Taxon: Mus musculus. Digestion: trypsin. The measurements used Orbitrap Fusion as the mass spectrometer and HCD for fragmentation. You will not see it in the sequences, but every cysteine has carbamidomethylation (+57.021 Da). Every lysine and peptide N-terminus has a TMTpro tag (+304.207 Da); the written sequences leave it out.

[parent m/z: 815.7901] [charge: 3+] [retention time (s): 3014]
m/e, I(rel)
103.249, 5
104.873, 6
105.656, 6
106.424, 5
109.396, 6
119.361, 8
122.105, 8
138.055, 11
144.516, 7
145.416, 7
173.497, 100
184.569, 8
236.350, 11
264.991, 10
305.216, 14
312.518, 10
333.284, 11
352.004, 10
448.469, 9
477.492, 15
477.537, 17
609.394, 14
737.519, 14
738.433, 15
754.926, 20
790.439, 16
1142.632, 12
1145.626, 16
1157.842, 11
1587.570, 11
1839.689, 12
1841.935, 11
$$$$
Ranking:
- KPEVTGCQAQEGTK (0.90)
Chemical formula: C86[13C]21H180N22[15N]6O33S
Bonds covered: 5 of 13
Protein match: Processing of 1, ribonuclease P/MRP family, (S. cerevisiae) (Pop1, Q8K205)
Location: 796-809
Protein's organism: Mus musculus
Measured neutral mass: 2444.348 Da
Fragment matches: 305.22 = cleaved tag | 609.39 = y3 | 737.52 = b1 | 738.43 = y4 | 754.93 = b8++ | 790.44 = b9++